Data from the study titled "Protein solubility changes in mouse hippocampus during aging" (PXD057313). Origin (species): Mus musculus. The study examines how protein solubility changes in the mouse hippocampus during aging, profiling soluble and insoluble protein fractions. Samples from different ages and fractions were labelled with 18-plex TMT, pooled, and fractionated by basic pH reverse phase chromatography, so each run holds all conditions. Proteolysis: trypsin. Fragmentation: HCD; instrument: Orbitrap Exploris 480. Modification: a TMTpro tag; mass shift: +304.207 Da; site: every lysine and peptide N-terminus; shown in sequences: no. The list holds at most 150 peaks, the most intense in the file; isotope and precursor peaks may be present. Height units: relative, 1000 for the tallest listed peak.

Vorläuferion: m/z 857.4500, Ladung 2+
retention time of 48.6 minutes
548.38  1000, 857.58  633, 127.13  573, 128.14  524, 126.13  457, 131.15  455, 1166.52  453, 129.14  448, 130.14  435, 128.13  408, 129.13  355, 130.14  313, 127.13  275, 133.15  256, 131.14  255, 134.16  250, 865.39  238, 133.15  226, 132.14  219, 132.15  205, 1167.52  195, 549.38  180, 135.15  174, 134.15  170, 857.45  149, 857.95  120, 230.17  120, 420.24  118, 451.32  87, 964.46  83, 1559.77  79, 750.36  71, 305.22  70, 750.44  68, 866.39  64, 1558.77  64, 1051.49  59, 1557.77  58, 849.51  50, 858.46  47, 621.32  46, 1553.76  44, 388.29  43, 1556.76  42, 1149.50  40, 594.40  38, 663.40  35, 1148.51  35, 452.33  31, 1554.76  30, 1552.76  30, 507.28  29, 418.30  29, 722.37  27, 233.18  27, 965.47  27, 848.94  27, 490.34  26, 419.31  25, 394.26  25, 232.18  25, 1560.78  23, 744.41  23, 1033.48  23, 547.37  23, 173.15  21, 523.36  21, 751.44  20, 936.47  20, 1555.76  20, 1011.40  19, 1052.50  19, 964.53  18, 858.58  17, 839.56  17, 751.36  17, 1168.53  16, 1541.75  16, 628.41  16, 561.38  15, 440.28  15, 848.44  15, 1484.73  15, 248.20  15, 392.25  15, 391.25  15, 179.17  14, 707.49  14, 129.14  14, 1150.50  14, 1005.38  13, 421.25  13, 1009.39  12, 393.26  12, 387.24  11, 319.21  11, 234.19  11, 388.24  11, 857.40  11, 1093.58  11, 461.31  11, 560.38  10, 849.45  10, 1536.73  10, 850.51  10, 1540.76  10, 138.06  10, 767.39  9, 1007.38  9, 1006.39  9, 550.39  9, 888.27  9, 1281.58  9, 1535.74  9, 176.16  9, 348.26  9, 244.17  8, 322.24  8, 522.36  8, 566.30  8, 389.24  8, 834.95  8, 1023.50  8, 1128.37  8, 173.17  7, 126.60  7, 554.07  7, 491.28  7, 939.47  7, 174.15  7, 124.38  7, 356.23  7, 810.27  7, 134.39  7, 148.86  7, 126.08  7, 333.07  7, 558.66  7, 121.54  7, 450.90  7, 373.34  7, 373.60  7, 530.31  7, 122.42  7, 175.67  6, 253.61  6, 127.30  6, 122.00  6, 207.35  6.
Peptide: DSNEDVSDPK (99%)
Modified residues: only the fixed ones
Monoisotopic mass: 1712.8714 Da
Precursor mass error: +8.2 ppm
Share of listed intensity explained: 82%
Bonds covered: 9 of 9
Protein: von Willebrand factor A domain-containing protein 8 (Vwa8, Q8CC88)
Residues: 1543-1552
Taxon: Mus musculus
Observed mass: 1712.885 Da
Order not fixed by the main ion series: none
Peak labels: 451.32 y1, 548.38 y2, 663.40 y3, 750.44 y4, 849.51 y5, 964.53 y6, 1093.58 y7, 420.24 b1, 507.28 b2, 621.32 b3, 750.36 b4, 865.39 b5, 964.46 b6, 1051.49 b7, 1166.52 b8, 1033.48 b7-H2O, 1148.51 b8-H2O, 1149.50 b8-NH3, 392.25 a1, 722.37 a4, 936.47 a6, 1023.50 a7, 848.44 precursor-H2O^2, 848.94 precursor-NH3^2, 857.45 precursor^2, 305.22 tag ion, 126.13 reporter, 127.13 reporter, 127.13 reporter, 128.13 reporter, 128.14 reporter, 129.13 reporter, 129.14 reporter, 129.14 reporter, 130.14 reporter, 130.14 reporter, 131.14 reporter, 131.15 reporter, 132.14 reporter, 132.15 reporter, 133.15 reporter, 133.15 reporter, 134.15 reporter, 134.16 reporter, 135.15 reporter, 421.25 b1 13C, 452.33 y1 13C, 549.38 y2 13C, 550.39 y2 13C2, 751.36 b4 13C, 751.44 y4 13C, 849.45 precursor-NH3^2 13C, 850.51 y5 13C, 857.95 precursor^2 13C, 858.46 precursor^2 13C2, 866.39 b5 13C, 965.47 b6 13C, 1052.50 b7 13C, 1150.50 b8-NH3 13C, 1167.52 b8 13C, 1168.53 b8 13C2